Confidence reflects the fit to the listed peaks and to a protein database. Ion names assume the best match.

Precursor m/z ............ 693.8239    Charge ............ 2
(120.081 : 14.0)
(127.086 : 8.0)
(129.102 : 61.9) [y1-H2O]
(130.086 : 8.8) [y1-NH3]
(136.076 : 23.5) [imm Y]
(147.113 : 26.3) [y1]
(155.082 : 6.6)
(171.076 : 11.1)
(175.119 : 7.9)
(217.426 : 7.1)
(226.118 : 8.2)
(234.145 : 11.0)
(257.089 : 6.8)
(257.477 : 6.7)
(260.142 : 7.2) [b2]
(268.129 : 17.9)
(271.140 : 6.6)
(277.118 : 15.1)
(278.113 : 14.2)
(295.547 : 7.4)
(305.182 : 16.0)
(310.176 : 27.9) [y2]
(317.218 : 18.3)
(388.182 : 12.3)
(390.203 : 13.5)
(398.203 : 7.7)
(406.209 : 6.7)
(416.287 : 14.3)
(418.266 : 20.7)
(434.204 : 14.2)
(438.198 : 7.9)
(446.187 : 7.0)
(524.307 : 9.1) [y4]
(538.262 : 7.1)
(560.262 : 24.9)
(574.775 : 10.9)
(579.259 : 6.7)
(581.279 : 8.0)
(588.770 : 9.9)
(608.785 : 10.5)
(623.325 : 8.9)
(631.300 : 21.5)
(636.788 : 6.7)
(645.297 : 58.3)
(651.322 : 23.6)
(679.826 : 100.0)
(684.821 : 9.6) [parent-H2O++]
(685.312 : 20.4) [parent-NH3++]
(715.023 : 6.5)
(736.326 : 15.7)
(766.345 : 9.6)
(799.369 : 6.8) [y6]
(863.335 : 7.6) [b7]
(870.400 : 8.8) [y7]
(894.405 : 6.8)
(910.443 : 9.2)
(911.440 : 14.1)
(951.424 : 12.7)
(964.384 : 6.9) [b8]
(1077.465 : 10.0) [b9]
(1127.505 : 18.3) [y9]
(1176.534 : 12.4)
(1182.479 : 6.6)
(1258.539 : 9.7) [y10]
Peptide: KMEQAC[+57.0215]DTLYK (near certain)
PTMs: carbamidomethylation on C6; Calculated monoisotopic mass: 1385.6319 Da; Precursor mass error: +1.0 ppm; Matched intensity: 28%; Backbone bonds with an ion: 8 of 10; Taxon: Phaffia rhodozyma; Precursor neutral mass: 1385.633 Da

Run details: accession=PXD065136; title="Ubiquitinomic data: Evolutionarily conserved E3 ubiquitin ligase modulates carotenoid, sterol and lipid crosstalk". The sample is from Phaffia rhodozyma. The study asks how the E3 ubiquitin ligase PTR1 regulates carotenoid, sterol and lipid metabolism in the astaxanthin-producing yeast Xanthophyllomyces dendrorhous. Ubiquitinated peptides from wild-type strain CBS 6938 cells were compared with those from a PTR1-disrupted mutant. Sample details: strain: CBS 6938; genotype: wild type; material: cells; time: 12 h culture; extract: K-ε-GG ubiquitin remnant peptide enrichment. Protease for the digest: trypsin. Fragmentation: HCD; instrument: Q Exactive HF-X.